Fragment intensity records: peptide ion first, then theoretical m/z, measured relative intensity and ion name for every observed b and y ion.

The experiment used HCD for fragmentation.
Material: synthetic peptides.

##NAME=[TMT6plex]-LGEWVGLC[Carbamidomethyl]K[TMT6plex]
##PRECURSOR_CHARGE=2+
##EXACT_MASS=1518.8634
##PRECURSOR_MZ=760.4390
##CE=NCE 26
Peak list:
343.254 [45] [b1] | 376.276 [24] [y1] |
400.276 [15] [b2] | 529.318 [68] [b3] |
536.306 [33] [y2] | 649.390 [12] [y3] |
706.412 [100] [y4] | 715.398 [45] [b4] |
805.480 [44] [y5] | 814.466 [64] [b5] |
871.488 [16] [b6] | 984.572 [22] [b7] |
991.560 [55] [y6] | 1120.602 [7] [y7] |
1144.602 [12] [b8] | 1177.624 [51] [y8]
$$$$

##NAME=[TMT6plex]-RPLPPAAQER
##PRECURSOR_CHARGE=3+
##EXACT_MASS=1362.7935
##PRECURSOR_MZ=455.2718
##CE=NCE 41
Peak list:
175.119 [47] [y1] | 193.639 [19] [b1^2] |
242.166 [8] [b2^2] | 298.708 [18] [b3^2] |
304.162 [5] [y2] | 336.177 [14] [y6^2] |
347.234 [42] [b4^2] | 384.704 [12] [y7^2] |
386.271 [13] [b1] | 395.760 [31] [b5^2] |
431.279 [37] [b6^2] | 432.220 [6] [y3] |
466.798 [17] [b7^2] | 483.324 [8] [b2] |
503.257 [20] [y4] | 530.827 [6] [b8^2] |
574.294 [35] [y5] | 595.348 [3] [b9^2] |
596.408 [9] [b3] | 671.347 [100] [y6] |
768.400 [38] [y7] | 861.551 [6] [b6] |
932.588 [4] [b7] | 978.537 [14] [y9]
$$$$

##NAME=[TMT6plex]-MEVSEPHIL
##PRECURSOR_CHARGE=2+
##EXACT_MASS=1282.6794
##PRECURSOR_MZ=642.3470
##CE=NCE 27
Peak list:
245.186 [3] [y2] | 382.245 [3] [y3] |
479.298 [18] [y4] | 490.253 [2] [b2] |
520.258 [100] [b7^2] | 576.800 [44] [b8^2] |
589.322 [1] [b3] | 676.354 [2] [b4] |
805.396 [33] [b5] | 902.449 [5] [b6] |
1039.508 [4] [b7]
$$$$